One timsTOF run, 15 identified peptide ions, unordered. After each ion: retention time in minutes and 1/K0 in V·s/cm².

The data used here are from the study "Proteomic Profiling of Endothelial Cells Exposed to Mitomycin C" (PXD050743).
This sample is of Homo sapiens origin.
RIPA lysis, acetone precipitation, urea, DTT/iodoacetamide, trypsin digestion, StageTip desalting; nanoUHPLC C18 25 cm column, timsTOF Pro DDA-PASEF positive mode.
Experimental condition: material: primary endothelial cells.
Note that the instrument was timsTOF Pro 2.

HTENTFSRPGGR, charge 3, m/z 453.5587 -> 1/K0 0.747, RT 6.9 min
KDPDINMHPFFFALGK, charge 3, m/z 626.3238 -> 1/K0 0.925, RT 49.9 min
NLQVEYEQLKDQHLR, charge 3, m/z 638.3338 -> 1/K0 0.897, RT 24.0 min
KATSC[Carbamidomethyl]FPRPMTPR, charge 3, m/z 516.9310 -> 1/K0 0.866, RT 12.9 min
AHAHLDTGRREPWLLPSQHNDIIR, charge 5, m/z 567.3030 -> 1/K0 0.896, RT 24.8 min
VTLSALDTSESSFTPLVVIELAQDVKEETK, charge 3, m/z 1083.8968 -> 1/K0 1.295, RT 62.5 min
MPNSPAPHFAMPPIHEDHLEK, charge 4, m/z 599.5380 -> 1/K0 0.925, RT 29.8 min
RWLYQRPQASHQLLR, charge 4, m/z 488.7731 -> 1/K0 0.829, RT 17.4 min
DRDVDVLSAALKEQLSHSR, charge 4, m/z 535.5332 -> 1/K0 0.841, RT 37.6 min
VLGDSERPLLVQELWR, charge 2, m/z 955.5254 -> 1/K0 1.162, RT 51.2 min
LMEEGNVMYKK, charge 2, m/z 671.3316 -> 1/K0 1.016, RT 13.8 min
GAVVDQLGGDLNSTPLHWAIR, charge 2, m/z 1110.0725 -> 1/K0 1.270, RT 52.5 min
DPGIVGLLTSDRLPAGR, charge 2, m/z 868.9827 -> 1/K0 1.157, RT 49.8 min
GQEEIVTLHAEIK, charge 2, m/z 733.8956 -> 1/K0 1.065, RT 24.9 min
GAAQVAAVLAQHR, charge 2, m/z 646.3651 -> 1/K0 0.998, RT 21.3 min